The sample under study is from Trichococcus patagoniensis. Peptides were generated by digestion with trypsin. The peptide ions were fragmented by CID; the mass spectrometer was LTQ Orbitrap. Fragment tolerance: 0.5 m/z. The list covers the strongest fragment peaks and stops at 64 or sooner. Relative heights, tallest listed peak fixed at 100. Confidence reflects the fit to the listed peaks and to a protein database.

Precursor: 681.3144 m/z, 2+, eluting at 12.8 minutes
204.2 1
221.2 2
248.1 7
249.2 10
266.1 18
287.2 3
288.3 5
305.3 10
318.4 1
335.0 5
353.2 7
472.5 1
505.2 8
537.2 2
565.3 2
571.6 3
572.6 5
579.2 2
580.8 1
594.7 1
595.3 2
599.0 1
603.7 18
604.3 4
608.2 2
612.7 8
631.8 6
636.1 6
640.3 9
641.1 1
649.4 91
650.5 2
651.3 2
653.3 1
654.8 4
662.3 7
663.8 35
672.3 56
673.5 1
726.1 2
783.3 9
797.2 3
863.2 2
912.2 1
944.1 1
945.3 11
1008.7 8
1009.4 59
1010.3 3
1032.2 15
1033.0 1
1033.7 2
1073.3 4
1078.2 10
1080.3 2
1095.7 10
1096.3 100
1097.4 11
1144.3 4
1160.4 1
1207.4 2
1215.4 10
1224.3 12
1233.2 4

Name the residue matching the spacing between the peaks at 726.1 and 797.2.
A residue mass of 71.0, that of alanine (A), matches the observed gap of 71.1.

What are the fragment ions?
565.3 (y5); 783.3 (y7); 1009.4 (y9); 505.2 (y9^2+); 1096.3 (y10); 1224.3 (y11); 612.7 (y11^2+); 266.1 (b2); 353.2 (b3); 579.2 (b5); 726.1 (b6); 797.2 (b7); 1073.3 (b9); 537.2 (b9^2+); 1144.3 (b10); 1215.4 (b11); 1207.4 (y11-NH3); 603.7 (y11-H2O^2+); 248.1 (b2-H2O); 335.0 (b3-H2O); 672.3 (parent-H2O^2+); 1010.3 (y9 M+1); 1097.4 (y10 M+1)

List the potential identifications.
HQSPEFAM(ox)EAAK (almost certain)

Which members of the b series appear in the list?
b2, b3, b5, b6, b7, b9, b10 and b11.

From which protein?
Phosphoglucomutase (C8U37_106131, A0A2T5IMG8), residues 96 to 107.

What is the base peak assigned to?
The ion at m/z 1096.3 is y10, corresponding to the last 10 residues (SPEFAMEAAK), charge 1+.